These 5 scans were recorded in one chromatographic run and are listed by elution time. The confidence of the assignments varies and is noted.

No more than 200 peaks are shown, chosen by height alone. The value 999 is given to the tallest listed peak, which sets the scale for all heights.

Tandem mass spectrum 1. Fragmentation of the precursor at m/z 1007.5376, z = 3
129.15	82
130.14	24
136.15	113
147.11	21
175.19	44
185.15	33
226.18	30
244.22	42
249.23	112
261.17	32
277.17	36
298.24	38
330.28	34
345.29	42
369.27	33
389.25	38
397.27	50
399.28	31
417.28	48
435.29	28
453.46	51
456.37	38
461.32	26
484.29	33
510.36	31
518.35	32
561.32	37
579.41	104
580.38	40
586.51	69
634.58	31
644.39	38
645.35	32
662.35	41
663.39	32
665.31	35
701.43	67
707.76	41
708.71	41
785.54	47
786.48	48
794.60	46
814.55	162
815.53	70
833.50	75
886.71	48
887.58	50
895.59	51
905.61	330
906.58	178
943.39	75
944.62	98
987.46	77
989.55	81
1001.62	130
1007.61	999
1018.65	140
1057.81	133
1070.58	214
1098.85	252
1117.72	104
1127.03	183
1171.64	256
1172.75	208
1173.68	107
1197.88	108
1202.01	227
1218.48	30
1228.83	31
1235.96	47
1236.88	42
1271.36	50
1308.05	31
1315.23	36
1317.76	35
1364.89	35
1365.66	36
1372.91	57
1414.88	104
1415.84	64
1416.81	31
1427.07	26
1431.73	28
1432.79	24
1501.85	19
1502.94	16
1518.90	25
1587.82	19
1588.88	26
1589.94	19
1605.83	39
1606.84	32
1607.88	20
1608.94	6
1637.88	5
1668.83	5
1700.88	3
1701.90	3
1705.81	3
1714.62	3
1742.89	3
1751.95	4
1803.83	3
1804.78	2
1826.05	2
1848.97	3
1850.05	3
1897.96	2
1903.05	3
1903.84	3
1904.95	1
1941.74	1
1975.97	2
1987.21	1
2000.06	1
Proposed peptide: LSTDQRLPPYPYSSPSLVLPTQPHTPK selected as M+1 0.99
Share of listed intensity explained: 39%
Ion assignments: 147.11 (y1), 244.22 (y2), 345.29 (y3), 579.41 (y5), 905.61 (y8), 453.46 (y8²⁺), 1018.65 (y9), 1117.72 (y10), 1317.76 (y12), 1414.88 (y13), 1751.95 (y16), 1848.97 (y17), 417.28 (b4), 701.43 (b6), 814.55 (b7), 456.37 (b8²⁺), 1171.64 (b10), 586.51 (b10²⁺), 1431.73 (b12), 1518.90 (b13), 1605.83 (b14), 895.59 (b16²⁺), 1903.05 (b17), 129.15 (y1-H2O), 226.18 (y2-H2O), 561.32 (y5-H2O), 887.58 (y8-H2O), 399.28 (b4-H2O), 1587.82 (b14-H2O), 794.60 (b14-H2O²⁺), 389.25 (a4), 136.15 (immonium Y), 580.38 (y5 isotope), 815.53 (b7 isotope), 906.58 (y8 isotope), 1172.75 (b10 isotope), 1415.84 (y13 isotope), 1432.79 (b12 isotope), 1606.84 (b14 isotope), 1850.05 (y17 isotope)

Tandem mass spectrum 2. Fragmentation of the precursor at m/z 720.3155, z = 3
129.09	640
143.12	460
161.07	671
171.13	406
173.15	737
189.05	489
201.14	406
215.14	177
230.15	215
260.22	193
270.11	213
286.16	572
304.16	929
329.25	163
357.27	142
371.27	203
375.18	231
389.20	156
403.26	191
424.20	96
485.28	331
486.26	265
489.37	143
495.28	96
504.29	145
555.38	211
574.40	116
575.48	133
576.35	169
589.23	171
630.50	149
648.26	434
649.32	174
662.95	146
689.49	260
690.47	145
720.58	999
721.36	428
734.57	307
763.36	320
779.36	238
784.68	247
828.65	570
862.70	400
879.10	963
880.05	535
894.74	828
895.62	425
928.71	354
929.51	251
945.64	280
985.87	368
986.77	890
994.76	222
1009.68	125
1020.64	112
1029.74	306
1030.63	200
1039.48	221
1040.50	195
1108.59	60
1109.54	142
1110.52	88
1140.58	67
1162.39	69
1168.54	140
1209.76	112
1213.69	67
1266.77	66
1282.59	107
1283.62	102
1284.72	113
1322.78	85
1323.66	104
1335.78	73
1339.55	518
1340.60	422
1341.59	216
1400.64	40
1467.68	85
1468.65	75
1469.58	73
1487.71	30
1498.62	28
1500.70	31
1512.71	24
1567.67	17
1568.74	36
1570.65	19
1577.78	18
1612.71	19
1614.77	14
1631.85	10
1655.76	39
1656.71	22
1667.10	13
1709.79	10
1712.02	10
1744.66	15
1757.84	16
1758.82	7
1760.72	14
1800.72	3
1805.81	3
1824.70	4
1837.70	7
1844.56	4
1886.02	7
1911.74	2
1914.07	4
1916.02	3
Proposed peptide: SGISGGMGSMNSVTGGMGMGLDR 0.40 or other 0.60
Ion assignments: 403.26 (y3), 648.26 (y6), 779.36 (y7), 1512.71 (y15), 1757.84 (y18), 1266.77 (b14), 1323.66 (b15), 1568.74 (b18), 784.68 (b18²⁺), 879.10 (b20²⁺), 1162.39 (y12-H2O), 230.15 (a3 or b6²⁺), 574.40 (b13-H2O²⁺ or y5-NH3), 649.32 (y6 isotope), 1758.82 (y18 isotope)

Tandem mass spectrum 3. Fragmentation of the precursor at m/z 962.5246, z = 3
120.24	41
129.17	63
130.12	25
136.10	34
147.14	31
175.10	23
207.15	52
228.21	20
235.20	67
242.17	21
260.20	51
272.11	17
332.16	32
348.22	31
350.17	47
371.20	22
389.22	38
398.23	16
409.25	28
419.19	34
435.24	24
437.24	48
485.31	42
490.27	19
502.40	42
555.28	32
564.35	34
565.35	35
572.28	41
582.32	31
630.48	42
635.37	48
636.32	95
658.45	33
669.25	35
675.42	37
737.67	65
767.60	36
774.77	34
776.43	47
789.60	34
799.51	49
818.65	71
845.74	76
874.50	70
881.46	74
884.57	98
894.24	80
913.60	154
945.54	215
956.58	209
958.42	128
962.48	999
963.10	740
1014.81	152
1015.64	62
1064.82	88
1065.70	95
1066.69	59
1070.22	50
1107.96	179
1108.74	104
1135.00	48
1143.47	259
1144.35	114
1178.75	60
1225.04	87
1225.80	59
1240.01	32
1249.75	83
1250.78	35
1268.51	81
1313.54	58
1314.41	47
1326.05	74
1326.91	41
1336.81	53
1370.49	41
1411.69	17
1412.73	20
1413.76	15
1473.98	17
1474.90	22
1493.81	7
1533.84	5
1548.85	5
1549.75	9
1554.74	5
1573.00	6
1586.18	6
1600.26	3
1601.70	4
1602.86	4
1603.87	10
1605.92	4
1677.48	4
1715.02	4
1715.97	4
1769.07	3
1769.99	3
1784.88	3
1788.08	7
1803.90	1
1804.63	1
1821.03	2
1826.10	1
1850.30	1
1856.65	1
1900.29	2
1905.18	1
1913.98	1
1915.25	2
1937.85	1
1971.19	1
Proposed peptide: FSDSYASVIKALEHSALAINHKLEIK selected as M+1 0.99
Share of listed intensity explained: 46%
Ion assignments: 147.14 (y1), 260.20 (y2), 389.22 (y3), 502.40 (y4), 630.48 (y5), 767.60 (y6), 881.46 (y7), 1065.70 (y9), 1178.75 (y10), 1249.75 (y11), 1336.81 (y12), 1473.98 (y13), 737.67 (y13²⁺), 894.24 (y16²⁺), 958.42 (y17²⁺), 1014.81 (y18²⁺), 1107.96 (y20²⁺), 1143.47 (y21²⁺), 1225.04 (y22²⁺), 1268.51 (y23²⁺), 1326.05 (y24²⁺), 884.57 (y24³⁺), 235.20 (b2), 350.17 (b3), 437.24 (b4), 1411.69 (b13), 1548.85 (b14), 774.77 (b14²⁺), 818.65 (b15²⁺), 1313.54 (b24²⁺), 129.17 (y1-H2O), 242.17 (y2-H2O), 371.20 (y3-H2O), 485.31 (y4-NH3), 332.16 (b3-H2O), 419.19 (b4-H2O), 582.32 (b5-H2O), 207.15 (a2), 409.25 (a4), 572.28 (a5), 913.60 (b25³⁺ or y25³⁺), 956.58 (parent-H2O³⁺), 120.24 (immonium F), 136.10 (immonium Y), 1066.69 (y9 isotope), 1250.78 (y11 isotope)

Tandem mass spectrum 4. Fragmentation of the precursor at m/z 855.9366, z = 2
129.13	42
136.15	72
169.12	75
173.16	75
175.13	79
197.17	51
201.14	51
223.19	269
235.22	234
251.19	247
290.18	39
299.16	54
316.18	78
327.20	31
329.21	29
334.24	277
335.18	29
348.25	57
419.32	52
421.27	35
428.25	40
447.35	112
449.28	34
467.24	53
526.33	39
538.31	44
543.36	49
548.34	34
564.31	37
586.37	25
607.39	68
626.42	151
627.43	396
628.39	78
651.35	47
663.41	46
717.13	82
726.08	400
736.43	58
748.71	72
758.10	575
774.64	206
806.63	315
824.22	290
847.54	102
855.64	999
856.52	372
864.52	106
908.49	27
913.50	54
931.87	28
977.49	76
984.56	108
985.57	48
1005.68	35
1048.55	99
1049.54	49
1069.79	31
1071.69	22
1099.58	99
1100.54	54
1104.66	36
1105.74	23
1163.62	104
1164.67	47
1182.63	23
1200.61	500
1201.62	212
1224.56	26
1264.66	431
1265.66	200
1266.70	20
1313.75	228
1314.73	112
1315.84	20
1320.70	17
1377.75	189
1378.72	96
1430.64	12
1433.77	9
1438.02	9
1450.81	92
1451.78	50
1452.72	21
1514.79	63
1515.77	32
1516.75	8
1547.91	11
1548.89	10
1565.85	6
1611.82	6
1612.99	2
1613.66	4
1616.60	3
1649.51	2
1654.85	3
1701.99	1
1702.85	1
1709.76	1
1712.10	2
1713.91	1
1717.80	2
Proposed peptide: VPHITDAIQEWVM(ox)R 0.98
Share of listed intensity explained: 34%; Termini: one end was not made by the enzyme
Ion assignments: 175.13 (y1), 421.27 (y3), 607.39 (y4), 736.43 (y5), 864.52 (y6), 977.49 (y7), 1048.55 (y8), 1163.62 (y9), 1264.66 (y10), 1377.75 (y11), 1514.79 (y12), 758.10 (y12²⁺), 806.63 (y13²⁺), 197.17 (b2), 334.24 (b3), 447.35 (b4), 548.34 (b5), 663.41 (b6), 1104.66 (b10), 316.18 (b3-H2O), 169.12 (a2), 419.32 (a4), 1049.54 (y8 isotope), 1105.74 (b10 isotope), 1164.67 (y9 isotope), 1265.66 (y10 isotope), 1378.72 (y11 isotope), 1515.77 (y12 isotope)

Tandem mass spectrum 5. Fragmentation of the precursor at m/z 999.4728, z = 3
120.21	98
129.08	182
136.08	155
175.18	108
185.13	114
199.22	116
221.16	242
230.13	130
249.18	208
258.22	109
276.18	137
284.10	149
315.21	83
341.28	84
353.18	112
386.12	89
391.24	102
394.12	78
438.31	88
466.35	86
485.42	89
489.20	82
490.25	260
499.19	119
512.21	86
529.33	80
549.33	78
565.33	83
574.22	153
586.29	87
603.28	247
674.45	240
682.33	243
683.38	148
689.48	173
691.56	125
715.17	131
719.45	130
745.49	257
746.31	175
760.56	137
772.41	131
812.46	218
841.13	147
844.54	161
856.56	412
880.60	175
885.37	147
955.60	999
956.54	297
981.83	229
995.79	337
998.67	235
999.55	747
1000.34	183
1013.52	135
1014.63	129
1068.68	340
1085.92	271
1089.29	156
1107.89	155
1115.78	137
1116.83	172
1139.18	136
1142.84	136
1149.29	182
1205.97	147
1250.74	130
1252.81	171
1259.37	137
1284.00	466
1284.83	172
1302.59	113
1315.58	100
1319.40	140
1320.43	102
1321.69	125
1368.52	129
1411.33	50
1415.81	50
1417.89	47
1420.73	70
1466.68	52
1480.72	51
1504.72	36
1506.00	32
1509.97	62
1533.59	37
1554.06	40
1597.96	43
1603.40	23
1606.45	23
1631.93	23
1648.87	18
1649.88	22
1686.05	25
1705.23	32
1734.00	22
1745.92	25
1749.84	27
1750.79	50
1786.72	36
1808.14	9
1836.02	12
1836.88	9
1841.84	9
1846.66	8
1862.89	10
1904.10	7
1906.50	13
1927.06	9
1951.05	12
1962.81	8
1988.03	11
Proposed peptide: RCAVVGNSGNLRGSGYGQDVDGHNFIM(ox)R selected as M+1 0.45 or other 0.55
Ion assignments: 175.18 (y1), 856.56 (y15²⁺), 885.37 (y16²⁺), 1205.97 (y22²⁺), 1284.00 (y24²⁺), 1368.52 (y26²⁺), 529.33 (b5), 586.29 (b6), 394.12 (b8²⁺), 844.54 (b9), 715.17 (b15²⁺), 1648.87 (b17), 995.79 (b20²⁺), 1750.79 (y16-H2O), 512.21 (b5-NH3), 682.33 (b7-H2O), 129.08 (a1), 565.33 (y4-NH3 or y15-H2O³⁺), 120.21 (immonium F), 136.08 (immonium Y), 1649.88 (b17 isotope)

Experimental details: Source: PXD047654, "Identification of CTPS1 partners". In terms of species, the sample is from Homo sapiens. The study asks which proteins associate with the CTP synthetase CTPS1. GFP-tagged CTPS1 or GFP alone was stably expressed in CTPS1-knockout HEK293T cells and pulled down with anti-GFP beads for interactor identification by LC-MS/MS, with four independent samples per bait. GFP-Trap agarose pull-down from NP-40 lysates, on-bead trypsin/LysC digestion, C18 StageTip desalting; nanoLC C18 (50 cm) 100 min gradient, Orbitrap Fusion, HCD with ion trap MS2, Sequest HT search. Recorded for this sample: strain: HEK293T; material: cells; extract: GFP-Trap immunoprecipitate, on-bead tryptic digest. Digestion of the proteins employed trypsin. Run on Orbitrap Fusion, fragmented with HCD. Low-resolution MS/MS; allow 0.5 m/z on fragment masses.